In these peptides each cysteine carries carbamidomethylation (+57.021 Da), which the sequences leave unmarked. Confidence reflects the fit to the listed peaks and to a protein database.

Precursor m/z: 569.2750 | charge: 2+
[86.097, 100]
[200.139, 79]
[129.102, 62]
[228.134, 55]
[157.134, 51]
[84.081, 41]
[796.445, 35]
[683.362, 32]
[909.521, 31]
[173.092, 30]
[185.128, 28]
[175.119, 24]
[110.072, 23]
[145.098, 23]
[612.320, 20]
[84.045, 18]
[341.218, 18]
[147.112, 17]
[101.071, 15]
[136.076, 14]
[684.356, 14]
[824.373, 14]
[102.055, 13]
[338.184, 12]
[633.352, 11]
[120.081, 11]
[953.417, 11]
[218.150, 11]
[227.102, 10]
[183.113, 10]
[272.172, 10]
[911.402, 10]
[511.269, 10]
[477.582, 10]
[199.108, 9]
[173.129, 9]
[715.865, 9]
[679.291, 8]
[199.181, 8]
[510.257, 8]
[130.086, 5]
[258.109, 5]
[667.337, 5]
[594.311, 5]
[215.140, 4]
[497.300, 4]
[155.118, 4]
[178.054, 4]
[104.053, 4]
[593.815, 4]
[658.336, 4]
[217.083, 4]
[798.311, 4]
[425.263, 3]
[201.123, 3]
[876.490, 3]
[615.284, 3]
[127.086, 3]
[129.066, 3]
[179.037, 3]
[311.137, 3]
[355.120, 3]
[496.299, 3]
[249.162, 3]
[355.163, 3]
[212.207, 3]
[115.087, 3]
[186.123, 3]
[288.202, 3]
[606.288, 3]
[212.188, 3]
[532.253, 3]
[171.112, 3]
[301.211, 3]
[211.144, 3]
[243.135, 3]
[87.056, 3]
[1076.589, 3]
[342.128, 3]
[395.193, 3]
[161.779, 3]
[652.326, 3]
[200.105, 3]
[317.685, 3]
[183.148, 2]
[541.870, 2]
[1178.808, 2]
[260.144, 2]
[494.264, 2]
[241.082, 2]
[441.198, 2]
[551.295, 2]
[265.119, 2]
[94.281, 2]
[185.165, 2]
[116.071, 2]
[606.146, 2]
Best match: ALEGDAAYEAK (confidence 0.99)
PTMs: none
Elemental formula: C49H76N12O19
Monoisotopic mass: 1136.5350 Da
Precursor mass error: +0.4 ppm
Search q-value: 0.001
Order not shown by the fragments: A1-L2, G4-D5, Y8-E9
Matched peaks: {"84.045": "immonium E-H2O", "84.081": "immonium K-NH3", "86.097": "immonium L/I", "102.055": "immonium E", "129.102": "y1-H2O+", "130.086": "y1-NH3+", "136.076": "immonium Y", "147.112": "y1+", "157.134": "a2+", "185.128": "b2+", "200.139": "y2-H2O+", "201.123": "y2-NH3+", "218.150": "y2+", "258.109": "int(DAA)", "510.257": "y4+", "652.326": "y6+", "824.373": "y8+", "953.417": "y9+"}

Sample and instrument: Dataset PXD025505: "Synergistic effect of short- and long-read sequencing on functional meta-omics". Sample details: organism: human gut metagenome; material: feces; clinical group: healthy; extract: protein fraction from sequential DNA/RNA/protein extraction, in-gel tryptic digest. Digestion was done with trypsin. What were the spectra measured on? Q Exactive HF.